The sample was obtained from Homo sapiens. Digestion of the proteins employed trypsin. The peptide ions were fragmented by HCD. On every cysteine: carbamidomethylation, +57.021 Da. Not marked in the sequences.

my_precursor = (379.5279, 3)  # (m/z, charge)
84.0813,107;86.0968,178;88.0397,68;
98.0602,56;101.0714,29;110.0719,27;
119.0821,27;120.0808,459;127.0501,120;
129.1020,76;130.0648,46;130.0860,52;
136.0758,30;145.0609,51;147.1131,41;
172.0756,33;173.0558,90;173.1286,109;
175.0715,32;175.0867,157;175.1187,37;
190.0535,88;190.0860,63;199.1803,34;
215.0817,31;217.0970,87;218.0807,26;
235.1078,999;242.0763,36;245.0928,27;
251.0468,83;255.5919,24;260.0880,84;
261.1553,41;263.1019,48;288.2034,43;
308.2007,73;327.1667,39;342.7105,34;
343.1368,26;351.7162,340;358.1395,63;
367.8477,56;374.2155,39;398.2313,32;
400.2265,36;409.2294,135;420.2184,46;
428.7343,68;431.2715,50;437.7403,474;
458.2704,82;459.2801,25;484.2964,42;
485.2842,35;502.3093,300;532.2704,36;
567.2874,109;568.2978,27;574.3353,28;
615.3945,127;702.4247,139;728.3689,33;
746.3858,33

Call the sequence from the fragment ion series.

Given a precursor m/z of 379.5279 and a charge of 3+, the neutral mass equals 1135.562 Da.

y-ion series, C-terminus onward, starting at 19.018 (water plus a proton):
y1 147.1131: +128.0953 = K
y? 261.1553: +114.0422 = maybe N, or G + G
y? 431.2715: +170.1162 = a gap that fits A + V, or G + L/I (order open)
y? 502.3093: +71.0378 = A
y? 615.3945: +113.0852 = L/I
y? 702.4247: +87.0302 = S
What is left from the last y ion to MH+: 434.14 = unidentified residues

Partial sequence: [434.14 Da]SLA[170.1162 Da][114.0422 Da]K. Each L may be isoleucine.

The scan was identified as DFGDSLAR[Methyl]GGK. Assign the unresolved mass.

Gap 434.14 -> DFGD (434.144)
Gap 170.1162 -> R[Methyl] (170.117)
Gap 114.0422 -> GG (114.043)
Total: 1135.562 Da calculated, 1135.562 Da from the precursor.

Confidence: high
Marked peaks:
a2 235.1078
y9++ 437.7403
immonium F 120.0808
y7++ 351.7162
y5 502.3093
immonium L/I 86.0968
y7 702.4247
y8++ 409.2294
y6 615.3945
immonium K-NH3 84.0813
internal-GD 173.0558
internal-GDS 260.0880
y1-H2O 129.1020
y6++ 308.2007
y9-H2O++ 428.7343
a1 88.0397
y1-NH3 130.0860
internal-GD-CO 145.0609
y4 431.2715
b2 263.1019
y1 147.1131
y3 261.1553
y8-H2O++ 400.2265
internal-GDS-H2O 242.0763
y5-NH3 485.2842
y7-H2O++ 342.7105
b2-H2O 245.0928